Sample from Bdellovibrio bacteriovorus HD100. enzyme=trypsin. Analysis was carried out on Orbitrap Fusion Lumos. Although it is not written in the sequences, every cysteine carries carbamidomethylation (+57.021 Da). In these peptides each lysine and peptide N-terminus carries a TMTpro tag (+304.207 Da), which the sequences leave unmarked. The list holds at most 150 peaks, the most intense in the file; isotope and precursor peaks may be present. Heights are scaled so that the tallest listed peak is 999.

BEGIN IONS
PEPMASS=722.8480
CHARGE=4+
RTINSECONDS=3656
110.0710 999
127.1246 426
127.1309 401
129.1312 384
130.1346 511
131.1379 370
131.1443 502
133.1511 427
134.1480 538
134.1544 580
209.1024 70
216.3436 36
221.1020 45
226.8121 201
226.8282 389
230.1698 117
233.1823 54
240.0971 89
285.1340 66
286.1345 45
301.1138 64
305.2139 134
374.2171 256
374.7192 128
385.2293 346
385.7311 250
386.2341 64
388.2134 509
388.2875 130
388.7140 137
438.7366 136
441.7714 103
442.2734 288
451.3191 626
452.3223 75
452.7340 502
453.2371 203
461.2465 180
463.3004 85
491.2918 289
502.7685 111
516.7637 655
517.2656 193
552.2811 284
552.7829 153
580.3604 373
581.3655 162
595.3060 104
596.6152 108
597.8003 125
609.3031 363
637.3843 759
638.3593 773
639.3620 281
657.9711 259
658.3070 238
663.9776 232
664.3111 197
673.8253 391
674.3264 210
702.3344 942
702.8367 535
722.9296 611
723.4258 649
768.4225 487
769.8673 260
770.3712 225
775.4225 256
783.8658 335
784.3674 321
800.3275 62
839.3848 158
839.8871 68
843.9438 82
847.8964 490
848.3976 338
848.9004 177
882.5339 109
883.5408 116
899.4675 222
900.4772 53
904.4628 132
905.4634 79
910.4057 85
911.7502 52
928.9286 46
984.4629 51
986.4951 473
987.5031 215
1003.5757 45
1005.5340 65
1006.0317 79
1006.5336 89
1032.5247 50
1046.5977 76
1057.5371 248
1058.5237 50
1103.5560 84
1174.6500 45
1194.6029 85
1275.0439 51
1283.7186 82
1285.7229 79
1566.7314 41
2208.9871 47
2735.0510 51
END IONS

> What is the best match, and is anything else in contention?
WFHEQANEGYQHASMMGEK
Assignment confidence: 99%

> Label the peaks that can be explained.
110.07 [immonium H], 127.12 [reporter], 127.13 [reporter], 129.13 [reporter], 130.13 [reporter], 131.14 [reporter], 131.14 [reporter], 133.15 [reporter], 134.15 [reporter], 134.15 [reporter], 209.10 [int. HA], 285.13 [int. FH], 301.11 [int. NEG], 305.21 [cleaved tag], 388.21 [b3(2+)], 388.71 [b3(2+) iso1], 451.32 [y1], 452.32 [y1 iso1], 452.73 [b4(2+)], 453.24 [b4(2+) iso1], 463.30 [a1], 491.29 [b1], 516.76 [b5(2+)], 517.27 [b5(2+) iso1], 552.28 [b6(2+)], 552.78 [b6(2+) iso1], 580.36 [y2], 581.37 [y2 iso1], 597.80 [y8(2+)], 609.30 [b7(2+)], 637.38 [y3], 638.36 [b2], 639.36 [b2 iso1], 663.98 [b14(3+)], 664.31 [b14(3+) iso1], 673.83 [b8(2+)], 674.33 [b8(2+) iso1], 702.33 [b9(2+)], 702.84 [b9(2+) iso1], 768.42 [y4], 775.42 [b3], 783.87 [b10(2+)], 784.37 [b10(2+) iso1], 839.38 [b11-NH3(2+)], 839.89 [b11-NH3(2+) iso1], 847.90 [b11(2+)], 848.40 [b11(2+) iso1], 848.90 [b11(2+) iso2], 899.47 [y5], 900.48 [y5 iso1], 904.46 [b4], 905.46 [b4 iso1], 928.93 [y14(2+)], 986.50 [y6], 987.50 [y6 iso1], 1032.52 [b5], 1057.54 [y7], 1103.56 [b6], 1194.60 [y8], 1566.73 [b10]

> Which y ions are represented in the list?
y1, y2, y3, y4, y5, y6, y7, y8 and y14.

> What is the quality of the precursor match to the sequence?
Calc. m/z 722.8490, error -1.3 ppm.